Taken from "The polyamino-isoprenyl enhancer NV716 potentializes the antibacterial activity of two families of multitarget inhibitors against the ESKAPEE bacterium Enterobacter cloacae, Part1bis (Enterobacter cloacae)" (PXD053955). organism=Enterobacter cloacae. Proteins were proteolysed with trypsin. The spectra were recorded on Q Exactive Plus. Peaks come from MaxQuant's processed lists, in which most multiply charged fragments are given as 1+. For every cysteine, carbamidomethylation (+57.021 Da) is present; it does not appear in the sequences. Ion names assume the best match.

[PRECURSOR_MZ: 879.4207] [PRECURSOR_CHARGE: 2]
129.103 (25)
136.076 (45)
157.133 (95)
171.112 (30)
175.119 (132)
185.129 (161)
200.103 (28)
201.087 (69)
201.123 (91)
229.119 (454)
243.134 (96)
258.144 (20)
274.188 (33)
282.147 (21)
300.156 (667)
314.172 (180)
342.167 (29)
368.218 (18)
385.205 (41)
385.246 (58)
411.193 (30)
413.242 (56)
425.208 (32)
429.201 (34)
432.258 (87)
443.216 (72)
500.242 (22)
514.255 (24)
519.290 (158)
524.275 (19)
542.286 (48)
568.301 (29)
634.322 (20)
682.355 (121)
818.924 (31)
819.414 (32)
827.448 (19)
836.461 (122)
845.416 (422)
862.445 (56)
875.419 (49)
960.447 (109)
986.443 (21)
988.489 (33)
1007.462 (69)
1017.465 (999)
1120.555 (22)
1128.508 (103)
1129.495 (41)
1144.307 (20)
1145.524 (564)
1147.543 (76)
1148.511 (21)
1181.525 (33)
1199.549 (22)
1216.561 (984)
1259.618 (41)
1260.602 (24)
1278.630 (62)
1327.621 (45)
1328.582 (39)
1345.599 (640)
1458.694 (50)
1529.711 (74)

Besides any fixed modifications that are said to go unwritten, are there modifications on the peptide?
Nope.

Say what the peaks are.
1017.465 is y9; 1216.561 is y11; 300.156 is b3; 1345.599 is y12; 1145.524 is y10; 229.119 is b2; 845.416 is y7; 314.172 is internal EAL; 185.129 is internal AL; 519.290 is y5; 175.119 is y1; 682.355 is y6; 960.447 is y8; 1128.508 is y10-NH3; 243.134 is internal LE; 157.133 is internal AL-CO; 201.123 is a2; 432.258 is y4; 1529.711 is y14; 443.216 is internal EALE; 201.087 is internal EA; 385.246 is a4; 413.242 is b4; 1458.694 is y13; 542.286 is b5; 136.076 is imm Y; 1129.495 is y10-NH3 iso1; 385.205 is internal ALEA; 1328.582 is y12-NH3; 274.188 is y2; 200.103 is internal AQ; 282.147 is b3-H2O; 258.144 is internal GTV; 524.275 is b5-H2O

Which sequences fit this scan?
* VEALEAQGDYYSGTVR, firm

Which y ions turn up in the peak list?
y1, y2, y4, y5, y6, y7, y8, y9, y10, y11, y12, y13 and y14.

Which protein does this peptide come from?
Amino-acid acetyltransferase (argA, A0A176WTD3), residues 234 to 249.

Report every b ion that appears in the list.
b2, b3, b4 and b5.

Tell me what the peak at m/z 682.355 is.
What appears at m/z 682.355 is y6, namely the last 6 residues (YSGTVR), charge 1+.